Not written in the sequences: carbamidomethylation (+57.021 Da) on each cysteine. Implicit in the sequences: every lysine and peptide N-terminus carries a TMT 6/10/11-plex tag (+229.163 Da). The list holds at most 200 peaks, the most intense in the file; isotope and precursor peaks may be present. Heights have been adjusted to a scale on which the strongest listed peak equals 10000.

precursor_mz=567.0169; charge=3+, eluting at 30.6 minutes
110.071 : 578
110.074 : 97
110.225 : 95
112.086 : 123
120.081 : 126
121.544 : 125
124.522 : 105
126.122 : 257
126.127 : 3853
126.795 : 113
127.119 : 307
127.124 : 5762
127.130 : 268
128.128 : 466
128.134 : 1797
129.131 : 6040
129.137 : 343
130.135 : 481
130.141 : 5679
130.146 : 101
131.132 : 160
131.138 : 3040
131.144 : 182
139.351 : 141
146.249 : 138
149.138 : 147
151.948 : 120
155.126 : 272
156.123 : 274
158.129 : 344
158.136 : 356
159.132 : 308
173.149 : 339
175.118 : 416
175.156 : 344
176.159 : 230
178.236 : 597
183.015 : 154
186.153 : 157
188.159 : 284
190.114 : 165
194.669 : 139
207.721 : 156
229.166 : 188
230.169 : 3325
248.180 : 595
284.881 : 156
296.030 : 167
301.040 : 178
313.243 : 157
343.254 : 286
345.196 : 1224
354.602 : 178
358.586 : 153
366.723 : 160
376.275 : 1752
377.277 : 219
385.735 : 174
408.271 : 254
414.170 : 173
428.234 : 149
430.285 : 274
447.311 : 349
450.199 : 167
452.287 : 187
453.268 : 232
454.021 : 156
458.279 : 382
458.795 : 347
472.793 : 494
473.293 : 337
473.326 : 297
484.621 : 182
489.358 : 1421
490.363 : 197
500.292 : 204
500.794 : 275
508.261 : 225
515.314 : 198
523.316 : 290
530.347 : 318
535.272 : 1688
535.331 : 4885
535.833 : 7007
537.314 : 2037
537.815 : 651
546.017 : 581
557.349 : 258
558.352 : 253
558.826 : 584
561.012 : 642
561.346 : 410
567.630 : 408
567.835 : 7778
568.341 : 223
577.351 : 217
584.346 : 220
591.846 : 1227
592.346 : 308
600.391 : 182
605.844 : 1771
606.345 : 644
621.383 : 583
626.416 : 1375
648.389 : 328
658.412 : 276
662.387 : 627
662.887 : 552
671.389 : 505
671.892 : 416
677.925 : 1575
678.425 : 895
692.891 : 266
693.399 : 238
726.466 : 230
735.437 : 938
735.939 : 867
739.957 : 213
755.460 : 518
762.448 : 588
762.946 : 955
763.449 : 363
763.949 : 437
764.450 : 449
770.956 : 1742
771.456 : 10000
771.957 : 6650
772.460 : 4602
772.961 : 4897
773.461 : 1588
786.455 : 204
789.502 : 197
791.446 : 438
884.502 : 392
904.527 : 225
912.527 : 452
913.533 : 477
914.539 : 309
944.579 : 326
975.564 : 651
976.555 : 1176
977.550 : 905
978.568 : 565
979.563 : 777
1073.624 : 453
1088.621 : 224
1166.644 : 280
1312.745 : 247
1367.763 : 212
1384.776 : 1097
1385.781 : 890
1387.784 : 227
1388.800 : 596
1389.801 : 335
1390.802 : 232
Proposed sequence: DLKEEHLK
Est. probability: 99%
Lower-ranked matches: none found
Modifications: only the fixed ones; Calculated mass: 1698.0285 Da; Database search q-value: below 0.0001; From protein: 3-ketoacyl-[acyl-carrier-protein] reductase beta subunit (CBR4, A0ABI7WR61); Residues: 188-195; Neutral mass: 1698.029 Da; Order not shown by the fragments: none
Peak identities:
y1 +K	376.275
y2 +L	489.358
y3 +H	626.416
y4 +E	755.460
y5 +E	884.502
y6^2+ +K	621.383
y7^2+ +L	677.925
y7^3+	452.287
b1 +D	345.196
b2 +L	458.279
b3^2+ +K	408.271
b4 +E	944.579
b4^2+	472.793
b5 +E	1073.624
b5^2+	537.314
b6^2+ +H	605.844
b7^2+ +L	662.387
a2	430.285
prec-18^3+	561.012
int LKE	600.391
imm H	110.071
cleaved tag	230.169
reporter	126.122
reporter	126.127
reporter	127.119
reporter	127.124
reporter	127.130
reporter	128.128
reporter	128.134
reporter	129.131
reporter	129.137
reporter	130.135
reporter	130.141
reporter	130.146
reporter	131.132
reporter	131.138
reporter	131.144
y1 13C	377.277
b4^2+ 13C	473.293
y2 13C	490.363
b5^2+ 13C	537.815
prec-18^3+ 13C	561.346
b6^2+ 13C	606.345
b7^2+ 13C	662.887
y7^2+ 13C	678.425

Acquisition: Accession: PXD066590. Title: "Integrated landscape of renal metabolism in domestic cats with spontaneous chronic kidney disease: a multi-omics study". The sample under study is from Felis catus. Sample conditions: material: kidney cortex. Protease used: trypsin. These spectra were measured on Orbitrap Fusion Lumos.